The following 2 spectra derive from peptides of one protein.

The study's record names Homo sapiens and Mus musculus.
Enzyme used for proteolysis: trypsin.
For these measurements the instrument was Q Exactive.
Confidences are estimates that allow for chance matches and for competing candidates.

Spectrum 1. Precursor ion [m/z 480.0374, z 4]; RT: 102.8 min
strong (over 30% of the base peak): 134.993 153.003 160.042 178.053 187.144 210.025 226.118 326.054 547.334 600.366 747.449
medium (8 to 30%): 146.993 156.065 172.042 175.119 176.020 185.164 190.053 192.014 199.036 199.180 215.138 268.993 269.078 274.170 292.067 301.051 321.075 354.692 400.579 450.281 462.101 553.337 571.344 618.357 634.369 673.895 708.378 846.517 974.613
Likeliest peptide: KTLVEFPQKVLSPFRK, confident
Peaks accounted for:
y3: 450.28
y4: 547.33
y4++: 274.17
y5: 634.37
y6: 747.45
y7: 846.52
y8: 974.61
y10++: 600.37
y10+++: 400.58
y11++: 673.90
b5: 571.34
b5-H2O: 553.34

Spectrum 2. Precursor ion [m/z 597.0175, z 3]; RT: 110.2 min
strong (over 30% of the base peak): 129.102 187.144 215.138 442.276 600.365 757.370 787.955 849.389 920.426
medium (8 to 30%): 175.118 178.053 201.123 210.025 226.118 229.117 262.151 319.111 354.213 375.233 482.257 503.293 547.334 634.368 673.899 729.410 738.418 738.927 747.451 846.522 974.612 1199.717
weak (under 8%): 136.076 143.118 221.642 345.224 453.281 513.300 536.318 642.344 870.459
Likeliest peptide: TLVEFPQKVLSPFRK, confident
Peaks accounted for:
y4: 547.33
y5: 634.37
y6: 747.45
y7: 846.52
y8: 974.61
y10: 1199.72
y10++: 600.37
y11++: 673.90
y12++: 738.42
y13++: 787.96
b2: 215.14
y1-H2O: 129.10
y12-H2O++: 729.41
a2: 187.14
internal-LS: 201.12
internal-PQ: 226.12
internal-VE: 229.12
internal-PQK: 354.21
internal-PQKV: 453.28

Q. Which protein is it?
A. Isoform 2 of NADH dehydrogenase [ubiquinone] flavoprotein 3, mitochondrial (NDUFV3, P56181-2, Homo sapiens).

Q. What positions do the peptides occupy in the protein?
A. KTLVEFPQKVLSPFRK (119-134), TLVEFPQKVLSPFRK (120-134).

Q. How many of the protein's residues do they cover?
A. They cover 3% of the protein, 16 of its 473 residues.